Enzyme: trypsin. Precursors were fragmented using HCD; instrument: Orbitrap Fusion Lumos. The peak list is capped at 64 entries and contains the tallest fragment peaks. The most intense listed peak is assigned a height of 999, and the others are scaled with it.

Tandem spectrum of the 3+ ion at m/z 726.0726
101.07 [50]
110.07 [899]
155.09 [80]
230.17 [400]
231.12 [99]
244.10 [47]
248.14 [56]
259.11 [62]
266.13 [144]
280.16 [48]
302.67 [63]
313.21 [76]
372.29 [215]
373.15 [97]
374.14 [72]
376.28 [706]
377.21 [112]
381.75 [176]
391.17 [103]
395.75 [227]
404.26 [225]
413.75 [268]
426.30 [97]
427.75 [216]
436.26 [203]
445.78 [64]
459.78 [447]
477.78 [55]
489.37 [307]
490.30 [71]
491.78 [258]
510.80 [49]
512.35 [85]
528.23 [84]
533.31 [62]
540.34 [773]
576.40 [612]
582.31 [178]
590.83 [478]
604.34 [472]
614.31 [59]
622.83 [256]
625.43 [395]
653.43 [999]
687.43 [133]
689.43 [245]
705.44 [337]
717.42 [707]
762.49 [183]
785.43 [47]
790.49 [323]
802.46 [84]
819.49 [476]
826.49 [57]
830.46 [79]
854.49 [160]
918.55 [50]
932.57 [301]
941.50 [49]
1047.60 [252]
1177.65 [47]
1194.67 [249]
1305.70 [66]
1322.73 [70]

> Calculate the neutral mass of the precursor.
Applying (m/z − 1.00728) × 3 yields 2175.196 Da.

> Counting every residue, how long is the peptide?
Residues: 14.

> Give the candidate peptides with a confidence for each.
[TMT6plex]-M[Oxidation]INLHQFDLNESIK[TMT6plex]
Match probability: 99%

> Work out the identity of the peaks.
653.43 -> b4-CH4SO+; 110.07 -> H immonium; 540.34 -> b3-CH4SO+; 717.42 -> b4+; 376.28 -> y1+; 576.40 -> y3+; 819.49 -> y5+; 604.34 -> b3+; 230.17 -> intact tag; 705.44 -> y4+; 790.49 -> b5-CH4SO+; 489.37 -> y2+; 932.57 -> y6+; 491.78 -> b6++; 622.83 -> b8++; 1047.60 -> y7+; 1194.67 -> y8+; 689.43 -> a4+; 427.75 -> b5++; 854.49 -> b5+; 266.13 -> int. HQ; 687.43 -> y4-H2O+; 377.21 -> b1+; 391.17 -> int. QFD; 426.30 -> b2-CH4SO+; 802.46 -> y5-NH3+; 528.23 -> int. HQFD; 490.30 -> b2+; 1322.73 -> y9+; 1305.70 -> y9-NH3+; 614.31 -> b8-NH3++; 826.49 -> a5+; 918.55 -> b6-CH4SO+; 101.07 -> Q immonium; 244.10 -> int. NE; 1177.65 -> y8-NH3+

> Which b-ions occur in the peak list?
b1, b2, b3, b4, b5, b6 and b8.

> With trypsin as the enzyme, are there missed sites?
It has none.